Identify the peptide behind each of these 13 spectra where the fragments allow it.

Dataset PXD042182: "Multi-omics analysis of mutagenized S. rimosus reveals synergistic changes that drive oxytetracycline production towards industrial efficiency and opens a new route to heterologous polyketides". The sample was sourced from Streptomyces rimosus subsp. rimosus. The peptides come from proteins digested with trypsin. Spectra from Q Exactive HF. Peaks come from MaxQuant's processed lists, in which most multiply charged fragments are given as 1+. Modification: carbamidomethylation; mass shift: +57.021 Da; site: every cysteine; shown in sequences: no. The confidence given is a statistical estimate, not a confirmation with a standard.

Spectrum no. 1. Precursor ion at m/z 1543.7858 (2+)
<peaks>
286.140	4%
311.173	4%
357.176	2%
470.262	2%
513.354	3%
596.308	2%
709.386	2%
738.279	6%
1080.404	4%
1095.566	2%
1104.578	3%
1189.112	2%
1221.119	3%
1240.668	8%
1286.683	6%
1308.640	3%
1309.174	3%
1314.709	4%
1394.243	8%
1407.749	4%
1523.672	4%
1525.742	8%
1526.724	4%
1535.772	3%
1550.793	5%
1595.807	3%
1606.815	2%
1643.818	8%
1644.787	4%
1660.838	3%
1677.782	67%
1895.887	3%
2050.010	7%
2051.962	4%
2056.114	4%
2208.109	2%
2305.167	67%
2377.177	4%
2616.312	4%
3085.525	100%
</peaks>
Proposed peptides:
#1 GDLIAPAAAPPATTQDVEATVCHVADRPLK isolated at M+2 | 0.40
#2 GDLIAPAAAPPATTQ(deam)DVEATVCHVADRPLK isolated at M+1 | 0.15
The 1 Da shift has two readings: isotope or deamidation.
Neutral mass: 3085.557 Da (M+2 peak)
What each peak is, taking the likeliest candidate: 513.354 y4, 1095.566 y9, 2208.109 y20, 2305.167 y21, 286.140 b3, 470.262 b5, 709.386 b8, 311.173 int(APAA), 596.308 int(PPATTQ)

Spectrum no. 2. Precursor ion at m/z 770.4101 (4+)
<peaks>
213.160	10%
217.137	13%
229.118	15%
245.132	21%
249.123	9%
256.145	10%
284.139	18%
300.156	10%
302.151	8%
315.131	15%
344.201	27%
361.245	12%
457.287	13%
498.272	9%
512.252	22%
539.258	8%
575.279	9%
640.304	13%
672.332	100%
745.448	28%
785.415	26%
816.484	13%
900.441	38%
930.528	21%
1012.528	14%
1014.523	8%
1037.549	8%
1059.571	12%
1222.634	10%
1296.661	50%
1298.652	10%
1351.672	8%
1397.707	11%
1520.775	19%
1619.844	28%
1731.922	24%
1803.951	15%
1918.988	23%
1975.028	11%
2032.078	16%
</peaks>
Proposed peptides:
#1 MLVLVAPGQGAQTPGFLTPWLDLPGVEDR isolated at M+1 | 0.85
Modified residues: none | Bond coverage: 9 of 28 | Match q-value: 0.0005 | Neutral mass: 3077.611 Da (M+1 peak)
What each peak is: 575.279 y5, 672.332 y6, 785.415 y7, 900.441 y8, 1296.661 y11, 1397.707 y12, 245.132 b2, 344.201 b3, 457.287 b4, 217.137 a2, 213.160 int(LV), 229.118 int(LD), 256.145 int(PW-CO), 284.139 int(PW), 302.151 int(PGF), 498.272 int(LTPW), 512.252 int(PWLD), 539.258 int(PGQGAQ)

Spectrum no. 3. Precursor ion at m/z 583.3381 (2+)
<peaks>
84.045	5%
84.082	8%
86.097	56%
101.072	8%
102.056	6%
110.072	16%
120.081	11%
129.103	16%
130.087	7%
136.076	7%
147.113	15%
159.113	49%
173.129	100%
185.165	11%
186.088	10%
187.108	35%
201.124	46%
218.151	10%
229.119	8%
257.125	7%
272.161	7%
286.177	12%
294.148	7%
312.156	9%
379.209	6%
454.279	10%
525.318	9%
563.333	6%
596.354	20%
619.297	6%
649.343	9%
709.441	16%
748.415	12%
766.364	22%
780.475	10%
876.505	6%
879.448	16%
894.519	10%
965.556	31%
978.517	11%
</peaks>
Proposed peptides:
#1 TVANALAAHVAK | 0.99
Modified residues: none | Bond coverage: 9 of 11 | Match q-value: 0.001 | Neutral mass: 1164.662 Da
What each peak is: 147.113 y1, 218.151 y2, 454.279 y4, 525.318 y5, 596.354 y6, 709.441 y7, 780.475 y8, 894.519 y9, 965.556 y10, 201.124 b2, 272.161 b3, 129.103 y1-H2O, 130.087 y1-NH3, 173.129 a2, 186.088 int(AN), 257.125 int(ANA), 379.209 int(AAHV), 84.082 imm. K-NH3, 86.097 imm. L/I, 110.072 imm. H

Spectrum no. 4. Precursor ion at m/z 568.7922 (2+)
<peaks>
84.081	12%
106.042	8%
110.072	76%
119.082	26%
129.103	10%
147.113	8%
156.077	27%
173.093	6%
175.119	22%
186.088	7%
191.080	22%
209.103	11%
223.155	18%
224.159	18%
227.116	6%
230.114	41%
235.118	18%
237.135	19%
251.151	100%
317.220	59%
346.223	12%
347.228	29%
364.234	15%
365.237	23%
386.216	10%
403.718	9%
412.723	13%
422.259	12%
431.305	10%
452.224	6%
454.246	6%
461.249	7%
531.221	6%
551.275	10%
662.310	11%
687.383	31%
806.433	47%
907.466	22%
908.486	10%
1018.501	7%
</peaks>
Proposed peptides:
#1 TQTPTRPQAH | 0.98
Modified residues: none | Bond coverage: 5 of 9 | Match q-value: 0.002 | Neutral mass: 1135.570 Da
What each peak is: 156.077 y1, 227.116 y2, 452.224 y4, 806.433 y7, 403.718 y7 2+, 907.466 y8, 454.246 y8 2+, 230.114 b2, 209.103 y2-H2O, 1018.501 y9-NH3, 110.072 imm. H

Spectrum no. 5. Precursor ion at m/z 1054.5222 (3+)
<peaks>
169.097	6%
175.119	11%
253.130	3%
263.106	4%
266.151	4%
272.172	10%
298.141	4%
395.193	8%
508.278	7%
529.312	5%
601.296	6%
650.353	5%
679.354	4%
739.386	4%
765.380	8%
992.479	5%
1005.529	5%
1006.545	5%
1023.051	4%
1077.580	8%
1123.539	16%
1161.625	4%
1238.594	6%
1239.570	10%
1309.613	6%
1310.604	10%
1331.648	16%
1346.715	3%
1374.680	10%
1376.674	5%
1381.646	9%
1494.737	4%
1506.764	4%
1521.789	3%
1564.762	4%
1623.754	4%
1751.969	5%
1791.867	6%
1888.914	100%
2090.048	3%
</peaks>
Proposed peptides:
#1 RSGGNAPVPAVAPAEPADTAPLESPVEEEFR isolated at M+1 | 0.60
Neutral mass: 3160.545 Da (M+1 peak)
What each peak is: 175.119 y1, 992.479 y8, 1331.648 y11, 739.386 b8, 1006.545 b11, 1077.580 b12, 679.354 b15-NH3 2+

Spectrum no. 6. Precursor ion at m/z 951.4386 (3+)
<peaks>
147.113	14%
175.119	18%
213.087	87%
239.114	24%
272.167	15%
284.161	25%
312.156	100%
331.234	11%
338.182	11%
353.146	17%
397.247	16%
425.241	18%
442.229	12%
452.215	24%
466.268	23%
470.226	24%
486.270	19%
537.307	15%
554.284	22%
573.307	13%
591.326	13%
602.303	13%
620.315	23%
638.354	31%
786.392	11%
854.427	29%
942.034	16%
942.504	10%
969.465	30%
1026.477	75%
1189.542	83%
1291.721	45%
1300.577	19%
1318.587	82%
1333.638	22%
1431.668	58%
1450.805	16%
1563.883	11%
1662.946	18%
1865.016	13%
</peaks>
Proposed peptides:
#1 HIYEAM(ox)ETGPQNMPSFGDGSLSPQNK isolated at M+1 | 0.30
#2 HIYEAMETGPQNM(ox)PSFGDGSLSPQNK isolated at M+1 | 0.15
These differ only in where the modification sits.
Neutral mass: 2851.294 Da (M+1 peak)
What each peak is, taking the likeliest candidate: 147.113 y1, 486.270 y4, 573.307 y5, 1333.638 y13

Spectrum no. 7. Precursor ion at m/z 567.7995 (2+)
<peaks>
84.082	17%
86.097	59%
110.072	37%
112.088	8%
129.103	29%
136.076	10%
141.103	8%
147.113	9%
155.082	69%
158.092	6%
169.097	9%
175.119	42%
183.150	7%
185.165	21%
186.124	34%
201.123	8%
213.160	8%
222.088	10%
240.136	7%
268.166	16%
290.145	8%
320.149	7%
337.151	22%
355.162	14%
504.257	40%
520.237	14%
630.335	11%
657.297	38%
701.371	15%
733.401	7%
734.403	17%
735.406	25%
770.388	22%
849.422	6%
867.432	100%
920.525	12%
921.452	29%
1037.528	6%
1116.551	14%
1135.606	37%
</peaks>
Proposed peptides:
#1 PGLPLHTEDR | 0.99
Modified residues: none | Bond coverage: 6 of 9 | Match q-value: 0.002 | Neutral mass: 1133.584 Da
What each peak is: 175.119 y1, 290.145 y2, 520.237 y4, 657.297 y5, 867.432 y7, 155.082 b2, 268.166 b3, 158.092 y1-NH3, 320.149 y5-H2O 2+, 849.422 y7-H2O, 86.097 imm. L/I, 110.072 imm. H, 112.088 imm. R-NH3

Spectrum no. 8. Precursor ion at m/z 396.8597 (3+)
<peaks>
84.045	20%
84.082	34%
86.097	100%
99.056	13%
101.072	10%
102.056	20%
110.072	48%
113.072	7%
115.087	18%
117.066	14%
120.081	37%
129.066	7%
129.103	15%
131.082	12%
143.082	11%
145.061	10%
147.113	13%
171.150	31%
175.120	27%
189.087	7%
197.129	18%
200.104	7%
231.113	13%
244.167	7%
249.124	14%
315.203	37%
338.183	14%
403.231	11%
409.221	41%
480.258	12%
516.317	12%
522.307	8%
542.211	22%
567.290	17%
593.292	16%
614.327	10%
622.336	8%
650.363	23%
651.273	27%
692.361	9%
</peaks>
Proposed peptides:
#1 FTM(ox)GDVLAYR | 0.30
#2 GSEFEQINHK | 0.10
More than one peptide fits the precursor and some of the fragments.
Neutral mass: 1187.557 Da
What each peak is, taking the likeliest candidate: 175.120 y1, 338.183 y2, 409.221 y3, 522.307 y4, 249.124 b2, 231.113 b2-H2O, 86.097 imm. L/I, 120.081 imm. F

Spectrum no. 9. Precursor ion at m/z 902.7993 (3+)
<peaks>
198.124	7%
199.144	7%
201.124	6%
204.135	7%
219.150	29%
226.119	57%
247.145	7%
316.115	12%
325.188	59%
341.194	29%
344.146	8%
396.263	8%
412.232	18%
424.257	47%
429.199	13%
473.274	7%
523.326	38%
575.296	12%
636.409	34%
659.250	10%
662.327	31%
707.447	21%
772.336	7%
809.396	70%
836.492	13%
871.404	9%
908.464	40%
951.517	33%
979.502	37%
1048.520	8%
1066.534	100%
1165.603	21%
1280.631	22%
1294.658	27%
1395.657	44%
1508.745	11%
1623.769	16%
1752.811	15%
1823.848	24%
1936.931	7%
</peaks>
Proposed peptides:
#1 FVPQVVVLAEDIDDVSAVFSYAHGK isolated at M+1 | 0.98
Modified residues: none | Bond coverage: 18 of 24 | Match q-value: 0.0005 | Neutral mass: 2705.376 Da (M+1 peak)
What each peak is: 204.135 y2, 341.194 y3, 412.232 y4, 575.296 y5, 662.327 y6, 809.396 y7, 908.464 y8, 979.502 y9, 1066.534 y10, 1165.603 y11, 1280.631 y12, 1395.657 y13, 1508.745 y14, 1623.769 y15, 1752.811 y16, 1823.848 y17, 1936.931 y18, 247.145 b2, 1048.520 y10-H2O, 219.150 a2, 198.124 int(PQ-CO), 199.144 int(VV), 226.119 int(PQ), 316.115 int(AED), 325.188 int(VPQ), 344.146 int(DID), 424.257 int(VPQV), 429.199 int(LAED), 523.326 int(PQVVV), 636.409 int(PQVVVL)

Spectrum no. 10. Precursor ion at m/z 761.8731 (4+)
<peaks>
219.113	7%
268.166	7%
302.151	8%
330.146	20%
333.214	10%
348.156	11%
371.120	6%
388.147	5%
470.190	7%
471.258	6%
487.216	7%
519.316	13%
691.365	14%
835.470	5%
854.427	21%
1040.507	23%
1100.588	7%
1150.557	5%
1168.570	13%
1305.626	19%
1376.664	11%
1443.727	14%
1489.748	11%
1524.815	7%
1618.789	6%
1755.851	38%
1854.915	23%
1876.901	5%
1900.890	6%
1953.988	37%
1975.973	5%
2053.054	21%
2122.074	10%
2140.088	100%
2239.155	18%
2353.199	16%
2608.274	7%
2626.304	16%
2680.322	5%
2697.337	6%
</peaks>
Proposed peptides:
#1 EAFAN(deam)GTNVSVVVHELAHQWYGDSVSVK | 0.80
#2 EAFANGTN(deam)VSVVVHELAHQWYGDSVSVK | 0.10
Neutral mass: 3043.463 Da
What each peak is, taking the likeliest candidate: 333.214 y3, 519.316 y5, 691.365 y7, 854.427 y8, 1040.507 y9, 1168.570 y10, 1305.626 y11, 1376.664 y12, 1489.748 y13, 1618.789 y14, 1755.851 y15, 1854.915 y16, 1953.988 y17, 2053.054 y18, 2140.088 y19, 2239.155 y20, 2353.199 y21, 2626.304 y24, 2697.337 y25, 348.156 b3, 1150.557 y10-H2O, 2122.074 y19-H2O, 2608.274 y24-H2O, 2680.322 y25-NH3, 330.146 b3-H2O, 219.113 int(AF), 388.147 int(N(deam)GTN)

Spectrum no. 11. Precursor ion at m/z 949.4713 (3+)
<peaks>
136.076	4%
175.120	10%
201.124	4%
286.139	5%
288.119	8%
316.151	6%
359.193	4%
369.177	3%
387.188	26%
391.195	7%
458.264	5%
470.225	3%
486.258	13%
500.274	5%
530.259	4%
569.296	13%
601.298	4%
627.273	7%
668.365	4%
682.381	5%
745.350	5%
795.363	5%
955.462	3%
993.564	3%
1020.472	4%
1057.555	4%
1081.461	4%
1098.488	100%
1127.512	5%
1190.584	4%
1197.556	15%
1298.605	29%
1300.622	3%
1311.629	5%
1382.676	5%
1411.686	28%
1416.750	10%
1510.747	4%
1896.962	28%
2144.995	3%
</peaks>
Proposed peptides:
#1 HGGMMIPAPVQAATVAALGDTEHVGEQR isolated at M+3 | 0.90
Modified residues: none | Bond coverage: 8 of 27 | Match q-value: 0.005 | Neutral mass: 2845.392 Da (M+3 peak)
What each peak is: 175.120 y1, 955.462 y8, 1127.512 y10, 1311.629 y12, 1382.676 y13, 627.273 b6, 795.363 b8, 1190.584 b12

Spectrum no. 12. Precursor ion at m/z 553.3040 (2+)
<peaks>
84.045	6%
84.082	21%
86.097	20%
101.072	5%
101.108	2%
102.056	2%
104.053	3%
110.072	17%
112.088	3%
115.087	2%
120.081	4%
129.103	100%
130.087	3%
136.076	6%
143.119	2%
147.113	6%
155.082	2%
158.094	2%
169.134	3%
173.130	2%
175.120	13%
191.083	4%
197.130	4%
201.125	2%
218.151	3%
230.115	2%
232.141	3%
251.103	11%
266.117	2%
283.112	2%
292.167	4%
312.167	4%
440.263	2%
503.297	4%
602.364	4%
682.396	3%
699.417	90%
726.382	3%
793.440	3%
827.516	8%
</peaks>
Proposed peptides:
#1 DYKPVVQTR | 0.99
Modified residues: none | Bond coverage: 5 of 8 | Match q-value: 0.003 | Neutral mass: 1104.593 Da
What each peak is: 175.120 y1, 503.297 y4, 602.364 y5, 699.417 y6, 827.516 y7, 158.094 y1-NH3, 682.396 y6-NH3, 251.103 a2, 84.045 imm. Q-NH3, 84.082 imm. K-NH3, 101.072 imm. Q, 101.108 imm. K, 112.088 imm. R-NH3, 136.076 imm. Y

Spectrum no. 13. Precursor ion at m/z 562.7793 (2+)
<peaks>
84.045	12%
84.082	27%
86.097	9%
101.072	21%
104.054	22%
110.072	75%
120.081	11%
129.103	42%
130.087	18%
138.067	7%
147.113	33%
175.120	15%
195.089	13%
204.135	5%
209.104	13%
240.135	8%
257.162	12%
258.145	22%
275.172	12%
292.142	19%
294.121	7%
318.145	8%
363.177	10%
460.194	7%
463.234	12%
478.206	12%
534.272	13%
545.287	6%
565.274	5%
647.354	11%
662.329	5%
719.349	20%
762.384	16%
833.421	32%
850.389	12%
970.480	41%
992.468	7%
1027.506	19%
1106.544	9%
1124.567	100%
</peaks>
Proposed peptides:
#1 PGHADLAGMQK | 0.99
Modified residues: none | Bond coverage: 10 of 10 | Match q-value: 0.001 | Neutral mass: 1123.544 Da
What each peak is: 147.113 y1, 275.172 y2, 463.234 y4, 534.272 y5, 647.354 y6, 762.384 y7, 833.421 y8, 970.480 y9, 1027.506 y10, 292.142 b3, 363.177 b4, 478.206 b5, 662.329 b7, 719.349 b8, 850.389 b9, 129.103 y1-H2O, 130.087 y1-NH3, 257.162 y2-H2O, 258.145 y2-NH3, 460.194 b5-H2O, 195.089 int(GH), 209.104 int(HA), 84.045 imm. Q-NH3, 84.082 imm. K-NH3, 86.097 imm. L/I, 101.072 imm. Q, 104.054 imm. M, 110.072 imm. H